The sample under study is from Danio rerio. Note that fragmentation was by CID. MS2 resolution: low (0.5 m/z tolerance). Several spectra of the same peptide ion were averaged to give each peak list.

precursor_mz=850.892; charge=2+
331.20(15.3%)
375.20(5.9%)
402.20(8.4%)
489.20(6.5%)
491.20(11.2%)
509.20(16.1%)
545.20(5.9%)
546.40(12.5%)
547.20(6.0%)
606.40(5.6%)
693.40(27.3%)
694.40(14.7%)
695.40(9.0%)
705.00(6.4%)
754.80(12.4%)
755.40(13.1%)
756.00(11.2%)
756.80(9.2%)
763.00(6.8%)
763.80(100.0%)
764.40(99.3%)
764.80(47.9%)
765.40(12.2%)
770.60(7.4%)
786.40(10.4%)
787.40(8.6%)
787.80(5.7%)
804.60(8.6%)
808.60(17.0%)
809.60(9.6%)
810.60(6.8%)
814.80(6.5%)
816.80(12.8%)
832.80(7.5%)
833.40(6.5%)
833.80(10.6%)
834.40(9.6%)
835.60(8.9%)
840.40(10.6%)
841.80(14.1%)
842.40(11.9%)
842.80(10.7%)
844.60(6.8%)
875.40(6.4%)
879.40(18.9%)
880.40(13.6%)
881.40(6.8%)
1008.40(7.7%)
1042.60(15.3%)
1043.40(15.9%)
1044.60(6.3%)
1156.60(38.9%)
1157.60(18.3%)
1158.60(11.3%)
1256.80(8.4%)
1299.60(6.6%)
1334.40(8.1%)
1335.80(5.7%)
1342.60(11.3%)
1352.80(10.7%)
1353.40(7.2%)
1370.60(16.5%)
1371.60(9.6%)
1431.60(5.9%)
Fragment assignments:
* 331.20 = y3
* 402.20 = y4
* 489.20 = y5
* 546.40 = y6
* 693.40 = y7
* 808.60 = y8
* 879.40 = y9
* 1042.60 = y10
* 1156.60 = y11
* 1342.60 = y13
* 763.80 = y15^2
* 545.20 = b6
* 1008.40 = b10
* 1299.60 = b13
* 1370.60 = b14
* 875.40 = b9-H2O
* 1353.40 = b14-NH3
* 841.80 = precursor-H2O^2
* 694.40 = y7+i
* 809.60 = y8+i
* 880.40 = y9+i
* 1157.60 = y11+i
* 1371.60 = b14+i
Proposed sequence: SSPSSVNYADFGSAPSK [0.99]
Elemental formula: C73H109N19O28
Theoretical neutral mass: 1699.7689 Da
Cleavages seen: 11 of 16